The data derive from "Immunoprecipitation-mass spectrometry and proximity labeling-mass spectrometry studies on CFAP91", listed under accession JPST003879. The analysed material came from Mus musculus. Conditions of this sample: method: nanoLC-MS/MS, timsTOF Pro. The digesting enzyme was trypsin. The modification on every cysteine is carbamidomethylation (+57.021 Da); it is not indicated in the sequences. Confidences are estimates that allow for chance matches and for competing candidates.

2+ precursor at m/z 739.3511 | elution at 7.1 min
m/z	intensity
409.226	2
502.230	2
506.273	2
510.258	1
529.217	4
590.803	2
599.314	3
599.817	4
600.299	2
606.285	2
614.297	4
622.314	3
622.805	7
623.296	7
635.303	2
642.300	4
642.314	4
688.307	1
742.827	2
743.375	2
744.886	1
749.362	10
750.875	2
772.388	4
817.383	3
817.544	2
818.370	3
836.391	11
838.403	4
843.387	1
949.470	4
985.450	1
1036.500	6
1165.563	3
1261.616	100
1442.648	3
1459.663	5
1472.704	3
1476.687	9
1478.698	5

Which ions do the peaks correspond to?
506.273 is y4, 749.362 is y6, 836.391 is y7, 949.470 is y8, 1036.500 is y9, 1261.616 is y11, 529.217 is b5, 642.314 is b6, 843.387 is b8, 772.388 is y7-CH4SO, 818.370 is y7-H2O, 622.314 is y11-H2O²⁺, 622.805 is y11-NH3²⁺

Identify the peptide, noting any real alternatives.
SEPQSLSNEALM[Oxidation]R
Conf.: very high